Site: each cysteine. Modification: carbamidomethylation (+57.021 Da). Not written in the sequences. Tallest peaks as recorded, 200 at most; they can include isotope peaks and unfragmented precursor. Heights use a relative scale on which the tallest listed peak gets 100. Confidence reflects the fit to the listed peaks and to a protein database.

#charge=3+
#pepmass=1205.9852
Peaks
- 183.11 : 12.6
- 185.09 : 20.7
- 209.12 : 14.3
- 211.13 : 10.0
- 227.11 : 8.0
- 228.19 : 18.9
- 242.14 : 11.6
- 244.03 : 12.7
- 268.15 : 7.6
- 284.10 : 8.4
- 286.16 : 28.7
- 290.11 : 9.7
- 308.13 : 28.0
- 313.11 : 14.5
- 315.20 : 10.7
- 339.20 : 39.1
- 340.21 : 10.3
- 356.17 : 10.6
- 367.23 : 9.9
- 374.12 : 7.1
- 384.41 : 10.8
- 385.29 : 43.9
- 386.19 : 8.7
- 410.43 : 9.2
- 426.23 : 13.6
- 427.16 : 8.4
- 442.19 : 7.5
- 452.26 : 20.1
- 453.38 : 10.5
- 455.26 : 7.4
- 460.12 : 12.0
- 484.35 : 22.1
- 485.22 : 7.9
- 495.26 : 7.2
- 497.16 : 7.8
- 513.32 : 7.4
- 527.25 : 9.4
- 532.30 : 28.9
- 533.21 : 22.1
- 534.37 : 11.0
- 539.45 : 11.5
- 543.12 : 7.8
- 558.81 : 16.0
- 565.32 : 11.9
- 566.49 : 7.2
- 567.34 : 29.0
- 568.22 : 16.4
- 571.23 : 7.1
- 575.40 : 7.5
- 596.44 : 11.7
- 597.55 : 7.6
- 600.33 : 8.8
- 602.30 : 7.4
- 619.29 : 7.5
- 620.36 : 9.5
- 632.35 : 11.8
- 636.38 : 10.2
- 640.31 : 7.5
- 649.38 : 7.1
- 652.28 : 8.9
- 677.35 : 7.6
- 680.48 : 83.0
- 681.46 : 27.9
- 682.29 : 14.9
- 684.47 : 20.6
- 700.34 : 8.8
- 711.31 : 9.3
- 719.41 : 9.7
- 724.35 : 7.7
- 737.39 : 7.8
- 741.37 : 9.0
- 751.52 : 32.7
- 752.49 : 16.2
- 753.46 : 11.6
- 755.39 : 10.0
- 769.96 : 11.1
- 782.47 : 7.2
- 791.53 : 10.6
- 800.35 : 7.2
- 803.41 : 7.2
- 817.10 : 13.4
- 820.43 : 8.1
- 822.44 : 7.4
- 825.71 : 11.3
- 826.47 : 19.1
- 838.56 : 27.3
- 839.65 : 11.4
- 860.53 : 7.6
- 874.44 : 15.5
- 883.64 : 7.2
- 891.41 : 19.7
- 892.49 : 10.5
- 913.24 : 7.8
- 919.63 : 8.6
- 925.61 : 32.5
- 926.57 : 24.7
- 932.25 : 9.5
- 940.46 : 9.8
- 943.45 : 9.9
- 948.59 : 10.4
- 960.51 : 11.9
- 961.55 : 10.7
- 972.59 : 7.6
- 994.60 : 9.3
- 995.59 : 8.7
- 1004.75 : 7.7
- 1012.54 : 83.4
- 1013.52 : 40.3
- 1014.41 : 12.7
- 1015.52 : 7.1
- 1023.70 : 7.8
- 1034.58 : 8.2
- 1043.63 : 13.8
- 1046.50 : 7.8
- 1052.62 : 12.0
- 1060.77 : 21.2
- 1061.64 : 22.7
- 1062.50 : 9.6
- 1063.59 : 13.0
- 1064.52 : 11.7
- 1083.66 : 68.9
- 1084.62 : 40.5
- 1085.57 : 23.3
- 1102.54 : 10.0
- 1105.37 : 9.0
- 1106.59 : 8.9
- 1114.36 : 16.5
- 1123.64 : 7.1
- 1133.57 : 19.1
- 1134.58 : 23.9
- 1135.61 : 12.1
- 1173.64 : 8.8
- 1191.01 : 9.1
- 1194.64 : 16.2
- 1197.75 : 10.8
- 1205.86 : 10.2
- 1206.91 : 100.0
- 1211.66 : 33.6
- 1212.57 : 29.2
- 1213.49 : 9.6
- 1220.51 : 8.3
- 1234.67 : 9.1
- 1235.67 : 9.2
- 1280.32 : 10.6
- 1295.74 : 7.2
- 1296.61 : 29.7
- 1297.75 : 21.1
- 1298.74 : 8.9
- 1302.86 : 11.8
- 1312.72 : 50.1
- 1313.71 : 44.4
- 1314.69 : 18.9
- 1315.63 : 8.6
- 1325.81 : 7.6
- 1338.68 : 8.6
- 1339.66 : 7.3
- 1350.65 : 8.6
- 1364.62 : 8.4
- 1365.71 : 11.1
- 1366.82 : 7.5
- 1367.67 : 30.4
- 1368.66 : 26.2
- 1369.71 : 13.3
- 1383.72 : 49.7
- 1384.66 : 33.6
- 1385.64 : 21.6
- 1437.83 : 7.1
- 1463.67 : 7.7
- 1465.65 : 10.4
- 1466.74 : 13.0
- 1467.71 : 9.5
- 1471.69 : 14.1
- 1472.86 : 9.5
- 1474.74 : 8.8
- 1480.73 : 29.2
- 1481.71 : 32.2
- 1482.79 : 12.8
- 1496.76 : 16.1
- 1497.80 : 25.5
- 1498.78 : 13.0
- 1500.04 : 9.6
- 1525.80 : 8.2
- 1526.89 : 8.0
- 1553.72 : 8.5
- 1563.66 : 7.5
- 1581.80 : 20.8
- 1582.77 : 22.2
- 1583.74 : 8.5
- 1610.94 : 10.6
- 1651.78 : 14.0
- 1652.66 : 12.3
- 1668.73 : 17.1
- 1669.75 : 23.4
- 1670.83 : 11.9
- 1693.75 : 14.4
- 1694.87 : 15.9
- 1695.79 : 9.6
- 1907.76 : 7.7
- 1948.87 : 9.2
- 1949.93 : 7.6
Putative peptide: HAVPTNSLAGNAYALTSPLQLLATQASSSAPVVVTR[Label:13C(6)15N(4)]
Chance of being right: 99%
Mods: a heavy SILAC label on R36 | Chemical formula: C152[13C]6H261N41[15N]4O51 | Theoretical neutral mass: 3614.9296 Da | Taxon: Homo sapiens | Residues whose order the peaks leave open: H1-A2, P4-N6, S7-L8, G10-A12, S17-P18, L19-L21, P31-V32
Assignments: 185.09 (y1), 209.12 (b2), 268.15 (y2-H2O), 286.16 (y2), 290.11 (b3-H2O), 308.13 (b3), 385.29 (y3), 386.19 (y3 M+1), 484.35 (y4), 485.22 (y4 M+1), 565.32 (y5-H2O), 567.34 (b12(2+)), 602.30 (b6-H2O), 620.36 (b6), 680.48 (y6), 681.46 (y6 M+1), 684.47 (b14(2+)), 751.52 (y7), 752.49 (y7 M+1), 791.53 (b16(2+)), 803.41 (b8-NH3), 820.43 (b8), 838.56 (y8), 839.65 (y8 M+1), 874.44 (b9-NH3 or b18-H2O(2+)), 883.64 (b18(2+)), 891.41 (b9), 892.49 (b9 M+1), 925.61 (y9), 926.57 (y9 M+1), 994.60 (y10-H2O), 1012.54 (y10), 1013.52 (y10 M+1), 1060.77 (b21(2+)), 1083.66 (y11), 1084.62 (y11 M+1), 1133.57 (b12), 1211.66 (y12), 1212.57 (y12 M+1), 1296.61 (b13), 1297.75 (b13 M+1), 1302.86 (b26(2+)), 1312.72 (y13), 1313.71 (y13 M+1), 1350.65 (b14-NH3), 1365.71 (y14-H2O), 1367.67 (b14), 1368.66 (b14 M+1), 1383.72 (y14), 1384.66 (y14 M+1), 1480.73 (b15), 1481.71 (b15 M+1), 1496.76 (y15), 1581.80 (b16), 1582.77 (b16 M+1), 1651.78 (b17-NH3), 1652.66 (b17-NH3 M+1)

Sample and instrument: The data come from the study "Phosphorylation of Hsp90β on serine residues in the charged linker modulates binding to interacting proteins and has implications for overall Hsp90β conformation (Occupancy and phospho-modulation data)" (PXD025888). The sample was obtained from Homo sapiens. Acquisition was done on Orbitrap Fusion. Expect fragment mass errors of up to 0.5 m/z.